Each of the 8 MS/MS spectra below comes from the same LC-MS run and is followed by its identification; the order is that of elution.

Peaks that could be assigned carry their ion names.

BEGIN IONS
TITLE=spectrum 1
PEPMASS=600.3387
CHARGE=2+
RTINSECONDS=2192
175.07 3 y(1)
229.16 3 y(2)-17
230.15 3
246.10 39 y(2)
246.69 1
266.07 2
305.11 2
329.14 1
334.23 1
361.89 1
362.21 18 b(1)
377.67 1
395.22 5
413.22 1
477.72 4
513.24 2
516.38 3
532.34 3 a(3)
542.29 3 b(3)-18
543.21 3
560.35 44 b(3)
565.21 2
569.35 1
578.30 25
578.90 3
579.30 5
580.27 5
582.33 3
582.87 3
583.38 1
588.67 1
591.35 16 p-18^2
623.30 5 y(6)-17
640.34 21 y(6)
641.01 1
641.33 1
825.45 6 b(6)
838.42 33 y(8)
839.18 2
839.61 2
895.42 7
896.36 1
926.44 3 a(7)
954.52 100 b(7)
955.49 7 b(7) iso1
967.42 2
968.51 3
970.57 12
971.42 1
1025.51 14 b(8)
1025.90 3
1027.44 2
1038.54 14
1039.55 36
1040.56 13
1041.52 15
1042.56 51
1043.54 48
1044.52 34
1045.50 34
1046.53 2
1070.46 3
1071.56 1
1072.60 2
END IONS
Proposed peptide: [TMTpro]-GPTPPAEAR
Confidence in the match: 0.99

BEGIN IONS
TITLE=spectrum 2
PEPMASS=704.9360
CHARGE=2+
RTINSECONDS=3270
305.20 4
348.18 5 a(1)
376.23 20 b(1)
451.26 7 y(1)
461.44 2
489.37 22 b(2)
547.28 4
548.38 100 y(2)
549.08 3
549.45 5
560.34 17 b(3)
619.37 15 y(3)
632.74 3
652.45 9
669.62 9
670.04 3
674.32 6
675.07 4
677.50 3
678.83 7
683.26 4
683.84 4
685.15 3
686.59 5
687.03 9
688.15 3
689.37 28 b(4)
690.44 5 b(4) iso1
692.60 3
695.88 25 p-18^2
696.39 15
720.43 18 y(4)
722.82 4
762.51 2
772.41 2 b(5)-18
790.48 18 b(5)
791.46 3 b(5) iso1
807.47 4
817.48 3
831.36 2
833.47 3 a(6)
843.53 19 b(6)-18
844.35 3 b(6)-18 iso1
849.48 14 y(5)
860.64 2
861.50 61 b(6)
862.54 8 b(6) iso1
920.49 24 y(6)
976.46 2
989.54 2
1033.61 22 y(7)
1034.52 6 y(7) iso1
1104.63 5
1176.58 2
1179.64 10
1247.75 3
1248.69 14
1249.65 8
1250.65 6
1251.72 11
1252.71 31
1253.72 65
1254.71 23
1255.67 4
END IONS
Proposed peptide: [TMTpro]-ALAETAPK[TMTpro]
Confidence in the match: 0.99

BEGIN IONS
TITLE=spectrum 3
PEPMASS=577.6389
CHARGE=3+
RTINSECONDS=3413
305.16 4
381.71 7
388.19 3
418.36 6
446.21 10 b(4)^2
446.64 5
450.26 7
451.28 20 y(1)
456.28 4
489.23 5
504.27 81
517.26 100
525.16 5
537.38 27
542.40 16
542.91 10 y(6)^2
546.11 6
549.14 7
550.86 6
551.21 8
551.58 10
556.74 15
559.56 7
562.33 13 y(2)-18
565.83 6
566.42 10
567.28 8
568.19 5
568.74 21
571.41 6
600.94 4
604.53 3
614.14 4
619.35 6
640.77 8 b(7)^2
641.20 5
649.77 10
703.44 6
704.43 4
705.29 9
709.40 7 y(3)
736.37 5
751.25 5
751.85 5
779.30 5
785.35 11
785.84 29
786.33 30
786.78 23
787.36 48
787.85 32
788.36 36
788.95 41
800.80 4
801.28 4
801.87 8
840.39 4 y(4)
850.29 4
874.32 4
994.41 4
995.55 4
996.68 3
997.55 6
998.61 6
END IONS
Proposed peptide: [TMTpro]-WRDEMEEK[TMTpro]
Confidence in the match: 0.90

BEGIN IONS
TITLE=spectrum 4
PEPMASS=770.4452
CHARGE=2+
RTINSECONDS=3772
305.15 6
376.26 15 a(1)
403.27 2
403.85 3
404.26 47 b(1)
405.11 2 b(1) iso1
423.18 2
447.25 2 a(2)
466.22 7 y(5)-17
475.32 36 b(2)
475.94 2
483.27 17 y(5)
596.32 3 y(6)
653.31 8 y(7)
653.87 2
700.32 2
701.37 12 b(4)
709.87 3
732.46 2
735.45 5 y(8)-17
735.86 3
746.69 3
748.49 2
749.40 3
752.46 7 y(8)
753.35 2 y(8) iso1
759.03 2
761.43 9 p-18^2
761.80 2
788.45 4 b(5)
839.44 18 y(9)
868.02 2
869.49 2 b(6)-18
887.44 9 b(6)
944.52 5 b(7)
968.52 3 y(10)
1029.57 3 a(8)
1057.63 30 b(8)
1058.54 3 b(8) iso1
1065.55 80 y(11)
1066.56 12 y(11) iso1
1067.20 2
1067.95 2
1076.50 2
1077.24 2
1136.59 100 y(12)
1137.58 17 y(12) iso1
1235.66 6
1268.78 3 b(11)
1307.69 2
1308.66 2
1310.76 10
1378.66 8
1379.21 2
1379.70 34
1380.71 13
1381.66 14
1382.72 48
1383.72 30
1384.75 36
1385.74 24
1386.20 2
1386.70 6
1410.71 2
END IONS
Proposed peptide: [TMTpro]-VAPESVGLPGGPR
Confidence in the match: 0.99

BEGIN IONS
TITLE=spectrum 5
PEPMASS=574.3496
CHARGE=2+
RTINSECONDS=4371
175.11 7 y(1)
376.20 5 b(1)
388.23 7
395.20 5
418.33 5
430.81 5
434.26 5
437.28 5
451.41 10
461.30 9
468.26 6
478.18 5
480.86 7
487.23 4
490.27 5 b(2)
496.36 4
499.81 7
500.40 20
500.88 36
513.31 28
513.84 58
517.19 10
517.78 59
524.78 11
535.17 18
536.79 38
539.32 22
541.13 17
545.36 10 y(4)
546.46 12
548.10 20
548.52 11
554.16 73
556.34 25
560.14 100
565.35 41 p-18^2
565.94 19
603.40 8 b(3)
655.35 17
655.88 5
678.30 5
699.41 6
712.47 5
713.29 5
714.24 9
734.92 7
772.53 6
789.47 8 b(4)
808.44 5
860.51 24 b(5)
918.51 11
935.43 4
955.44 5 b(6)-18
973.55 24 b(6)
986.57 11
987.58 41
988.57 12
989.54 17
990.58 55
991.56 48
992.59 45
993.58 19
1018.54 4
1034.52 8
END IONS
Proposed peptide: [TMTpro]-ANLWALR
Confidence in the match: 0.90

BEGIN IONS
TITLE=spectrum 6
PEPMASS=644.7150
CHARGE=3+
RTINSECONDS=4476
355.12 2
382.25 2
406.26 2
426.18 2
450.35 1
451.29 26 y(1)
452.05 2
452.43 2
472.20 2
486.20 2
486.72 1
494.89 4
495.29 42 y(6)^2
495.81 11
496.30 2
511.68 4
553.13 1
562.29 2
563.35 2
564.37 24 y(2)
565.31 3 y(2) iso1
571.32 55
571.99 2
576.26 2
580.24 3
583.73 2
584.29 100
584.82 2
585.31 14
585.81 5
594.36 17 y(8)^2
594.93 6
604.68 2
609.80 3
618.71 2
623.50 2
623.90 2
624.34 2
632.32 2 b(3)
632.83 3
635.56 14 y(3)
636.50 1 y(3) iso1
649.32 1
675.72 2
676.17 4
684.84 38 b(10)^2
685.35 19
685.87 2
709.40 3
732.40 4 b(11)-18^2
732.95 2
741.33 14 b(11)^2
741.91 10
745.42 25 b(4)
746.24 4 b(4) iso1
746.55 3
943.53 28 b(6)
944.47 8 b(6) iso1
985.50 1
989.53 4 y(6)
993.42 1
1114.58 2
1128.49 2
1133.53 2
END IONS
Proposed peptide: [TMTpro]-TPELPTPEQALK[TMTpro]
Confidence in the match: 0.99

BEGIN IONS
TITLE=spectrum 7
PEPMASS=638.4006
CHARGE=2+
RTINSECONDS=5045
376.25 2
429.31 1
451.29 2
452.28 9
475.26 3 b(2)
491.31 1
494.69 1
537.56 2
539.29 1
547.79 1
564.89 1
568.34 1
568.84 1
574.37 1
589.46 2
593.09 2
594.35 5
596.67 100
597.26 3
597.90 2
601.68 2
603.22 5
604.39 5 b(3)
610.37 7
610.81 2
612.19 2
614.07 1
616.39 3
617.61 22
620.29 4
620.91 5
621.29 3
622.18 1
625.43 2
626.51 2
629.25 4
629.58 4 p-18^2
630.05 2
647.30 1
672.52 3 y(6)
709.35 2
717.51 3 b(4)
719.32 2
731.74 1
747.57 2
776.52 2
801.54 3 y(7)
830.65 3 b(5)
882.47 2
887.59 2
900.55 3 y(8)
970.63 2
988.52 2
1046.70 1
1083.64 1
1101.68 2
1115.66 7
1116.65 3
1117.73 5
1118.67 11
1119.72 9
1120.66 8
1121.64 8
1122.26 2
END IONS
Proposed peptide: [TMTpro]-AVELLGTLR
Confidence in the match: 0.90

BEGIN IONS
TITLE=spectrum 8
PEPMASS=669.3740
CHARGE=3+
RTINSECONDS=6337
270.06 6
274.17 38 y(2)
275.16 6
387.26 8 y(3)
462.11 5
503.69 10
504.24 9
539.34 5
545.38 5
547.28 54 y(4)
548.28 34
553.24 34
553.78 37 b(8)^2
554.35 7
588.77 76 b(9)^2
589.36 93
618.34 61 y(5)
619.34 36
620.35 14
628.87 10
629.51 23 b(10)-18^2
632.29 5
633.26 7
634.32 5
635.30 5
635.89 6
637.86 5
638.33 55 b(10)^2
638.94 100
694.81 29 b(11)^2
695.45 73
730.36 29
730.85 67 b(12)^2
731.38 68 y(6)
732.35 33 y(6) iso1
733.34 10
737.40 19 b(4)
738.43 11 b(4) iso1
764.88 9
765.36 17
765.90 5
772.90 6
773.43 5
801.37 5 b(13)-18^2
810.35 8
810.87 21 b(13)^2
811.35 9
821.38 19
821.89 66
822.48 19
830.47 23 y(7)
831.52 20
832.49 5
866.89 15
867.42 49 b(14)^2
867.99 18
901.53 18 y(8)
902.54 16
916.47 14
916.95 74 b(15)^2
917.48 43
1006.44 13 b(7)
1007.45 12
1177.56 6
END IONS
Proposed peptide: [TMTpro]-IGFDPGDVAVLAC[Carbamidomethyl]LVR
Confidence in the match: 0.90

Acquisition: Material from Streptomyces formicae was analysed. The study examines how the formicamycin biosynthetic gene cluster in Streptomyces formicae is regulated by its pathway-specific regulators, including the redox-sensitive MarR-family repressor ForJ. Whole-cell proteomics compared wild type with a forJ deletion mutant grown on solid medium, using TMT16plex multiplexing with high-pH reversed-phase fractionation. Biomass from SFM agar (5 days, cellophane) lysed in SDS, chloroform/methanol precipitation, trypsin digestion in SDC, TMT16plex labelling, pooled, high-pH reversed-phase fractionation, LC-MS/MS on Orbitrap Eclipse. Experimental condition: material: whole-cell biomass; medium: SFM agar; time: 5 days growth. The proteins were cleaved with trypsin. Spectra were recorded on Orbitrap Eclipse using CID fragmentation. Fragment masses are of low resolution, good to about 0.5 m/z.